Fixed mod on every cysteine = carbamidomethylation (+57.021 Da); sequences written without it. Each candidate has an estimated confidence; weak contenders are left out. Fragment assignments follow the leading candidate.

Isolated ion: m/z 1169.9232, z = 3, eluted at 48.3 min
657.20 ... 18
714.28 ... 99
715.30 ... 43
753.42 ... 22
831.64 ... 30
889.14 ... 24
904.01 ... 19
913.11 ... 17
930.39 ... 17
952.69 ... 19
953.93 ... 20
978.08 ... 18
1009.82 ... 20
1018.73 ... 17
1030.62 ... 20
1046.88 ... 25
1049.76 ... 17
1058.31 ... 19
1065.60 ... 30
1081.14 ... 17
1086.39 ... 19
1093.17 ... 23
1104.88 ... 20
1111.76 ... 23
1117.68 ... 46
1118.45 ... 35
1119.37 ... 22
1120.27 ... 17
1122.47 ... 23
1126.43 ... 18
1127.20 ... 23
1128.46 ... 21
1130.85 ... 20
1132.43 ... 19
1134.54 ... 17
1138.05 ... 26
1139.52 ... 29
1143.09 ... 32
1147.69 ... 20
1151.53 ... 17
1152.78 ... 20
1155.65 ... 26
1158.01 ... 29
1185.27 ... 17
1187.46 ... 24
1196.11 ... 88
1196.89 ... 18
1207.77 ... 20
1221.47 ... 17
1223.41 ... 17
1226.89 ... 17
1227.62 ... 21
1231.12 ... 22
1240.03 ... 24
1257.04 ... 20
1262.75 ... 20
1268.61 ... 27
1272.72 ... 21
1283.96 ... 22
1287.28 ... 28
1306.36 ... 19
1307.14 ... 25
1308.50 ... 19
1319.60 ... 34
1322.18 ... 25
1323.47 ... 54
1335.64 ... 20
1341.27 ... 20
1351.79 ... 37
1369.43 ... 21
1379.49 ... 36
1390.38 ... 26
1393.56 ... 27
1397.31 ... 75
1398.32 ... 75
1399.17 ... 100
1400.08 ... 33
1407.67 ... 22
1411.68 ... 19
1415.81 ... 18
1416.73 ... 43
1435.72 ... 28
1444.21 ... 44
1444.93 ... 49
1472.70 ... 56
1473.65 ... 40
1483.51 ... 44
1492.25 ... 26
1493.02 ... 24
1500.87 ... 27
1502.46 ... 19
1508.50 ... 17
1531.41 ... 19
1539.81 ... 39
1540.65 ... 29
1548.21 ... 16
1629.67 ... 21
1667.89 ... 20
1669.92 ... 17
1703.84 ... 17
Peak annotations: no ion series assigned
Candidates: no confident match
Neutral mass: 3506.748 Da

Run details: The sample was taken from Mus musculus. The sample: material: pulmonary artery smooth muscle cells; treatment: hypoxia. Proteolysis: trypsin. Acquired on Orbitrap Fusion ETD. Fragment tolerance: 0.5 m/z.